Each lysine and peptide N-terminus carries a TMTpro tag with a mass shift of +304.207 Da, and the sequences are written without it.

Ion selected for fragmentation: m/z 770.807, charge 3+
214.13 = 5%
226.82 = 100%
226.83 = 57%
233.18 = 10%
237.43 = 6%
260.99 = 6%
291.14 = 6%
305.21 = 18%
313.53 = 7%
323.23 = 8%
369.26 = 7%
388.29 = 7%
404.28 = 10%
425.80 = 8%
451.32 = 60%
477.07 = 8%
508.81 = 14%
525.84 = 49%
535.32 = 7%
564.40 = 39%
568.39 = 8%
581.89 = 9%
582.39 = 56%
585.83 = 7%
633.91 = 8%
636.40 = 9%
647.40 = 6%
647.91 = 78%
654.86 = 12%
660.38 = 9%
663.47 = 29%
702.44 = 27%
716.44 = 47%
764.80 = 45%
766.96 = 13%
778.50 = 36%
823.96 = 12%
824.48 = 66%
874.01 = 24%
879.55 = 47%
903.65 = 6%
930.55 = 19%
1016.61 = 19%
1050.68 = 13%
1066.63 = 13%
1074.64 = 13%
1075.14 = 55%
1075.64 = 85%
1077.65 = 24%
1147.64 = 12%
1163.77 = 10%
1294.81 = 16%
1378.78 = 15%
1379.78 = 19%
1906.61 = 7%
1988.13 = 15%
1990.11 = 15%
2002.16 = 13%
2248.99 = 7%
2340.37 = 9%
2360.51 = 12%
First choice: KIAEIMHTDVLK [very high, 99%]
Modified residues: only the fixed ones | Formula: C86[13C]21H183N19[15N]6O27S | Calculated monoisotopic mass: 2309.3963 Da | Bonds covered: 10 of 11 | Protein's organism: Bdellovibrio bacteriovorus
Interpreted peaks:
- 305.21: tag ion
- 369.26: b1(2+)
- 425.80: b2(2+)
- 451.32: y1
- 508.81: y6(2+)
- 525.84: b4(2+)
- 564.40: y2
- 582.39: b5(2+)
- 647.91: b6(2+)
- 663.47: y3
- 716.44: b7(2+)
- 764.80: precursor-18(3+)
- 766.96: b8(2+)
- 778.50: y4
- 824.48: b9(2+)
- 874.01: b10(2+)
- 879.55: y5
- 930.55: b11(2+)
- 1016.61: y6
- 1050.68: b4
- 1147.64: y7
- 1163.77: b5
- 1294.81: b6

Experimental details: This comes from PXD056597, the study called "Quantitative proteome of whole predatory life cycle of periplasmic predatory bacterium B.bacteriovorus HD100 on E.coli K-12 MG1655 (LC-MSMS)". The specimen is from Bdellovibrio bacteriovorus HD100. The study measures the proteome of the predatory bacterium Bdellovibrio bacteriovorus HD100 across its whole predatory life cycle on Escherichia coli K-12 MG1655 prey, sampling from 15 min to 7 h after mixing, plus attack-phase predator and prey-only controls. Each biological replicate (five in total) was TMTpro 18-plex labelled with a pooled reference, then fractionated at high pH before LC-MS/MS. Sample conditions: strain: HD100 and K-12 MG1655; material: cell pellet; genotype: wild type; medium: Ca/HEPES buffer. Cleavage enzyme: trypsin. Instrument used: Orbitrap Fusion Lumos.